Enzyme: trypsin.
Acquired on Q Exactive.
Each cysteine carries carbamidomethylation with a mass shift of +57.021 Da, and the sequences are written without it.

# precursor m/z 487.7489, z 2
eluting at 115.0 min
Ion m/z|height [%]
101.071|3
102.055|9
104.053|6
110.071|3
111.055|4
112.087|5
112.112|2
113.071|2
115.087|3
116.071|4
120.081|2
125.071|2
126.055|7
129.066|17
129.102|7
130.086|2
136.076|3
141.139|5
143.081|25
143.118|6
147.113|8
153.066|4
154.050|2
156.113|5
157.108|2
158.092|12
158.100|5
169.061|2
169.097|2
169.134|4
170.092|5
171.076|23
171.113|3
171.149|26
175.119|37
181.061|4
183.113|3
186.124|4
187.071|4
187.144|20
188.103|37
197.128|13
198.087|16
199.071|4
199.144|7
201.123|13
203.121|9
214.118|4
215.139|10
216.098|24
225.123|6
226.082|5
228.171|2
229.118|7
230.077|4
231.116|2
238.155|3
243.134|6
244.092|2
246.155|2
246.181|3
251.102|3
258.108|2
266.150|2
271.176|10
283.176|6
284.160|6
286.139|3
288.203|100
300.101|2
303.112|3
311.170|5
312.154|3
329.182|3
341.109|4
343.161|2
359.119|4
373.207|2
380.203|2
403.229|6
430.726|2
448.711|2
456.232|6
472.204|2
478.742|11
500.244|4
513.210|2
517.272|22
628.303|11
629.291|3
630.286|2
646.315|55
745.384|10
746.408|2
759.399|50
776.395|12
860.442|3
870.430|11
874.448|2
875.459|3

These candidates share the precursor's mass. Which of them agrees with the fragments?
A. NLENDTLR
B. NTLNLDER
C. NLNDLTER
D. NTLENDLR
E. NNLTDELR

D fits best.

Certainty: high
Explained peaks:
- y1, 175.119
- y2, 288.203
- y3, 403.229
- y4, 517.272
- y5, 646.315
- y6, 759.399
- y6++, 380.203
- y7, 860.442
- y7++, 430.726
- b2, 216.098
- b3, 329.182
- y1-H2O, 157.108
- y1-NH3, 158.092
- y2-NH3, 271.176
- y4-NH3, 500.244
- y5-H2O, 628.303
- y5-NH3, 629.291
- b2-H2O, 198.087
- b2-NH3, 199.071
- b3-H2O, 311.170
- b3-NH3, 312.154
- a2, 188.103
- parent-H2O++, 478.742
- int. TL-CO, 187.144
- int. TL-H2O, 197.128
- int. DL-CO, 201.123
- int. TL, 215.139
- int. LE-H2O, 225.123
- int. EN-H2O, 226.082
- int. DL, 229.118
- int. ND, 230.077
- int. LE, 243.134
- int. EN, 244.092
- int. END-H2O, 341.109
- int. NDL, 343.161
- int. END, 359.119
- int. LEND, 472.204
- imm E, 102.055
- imm R-NH3, 112.087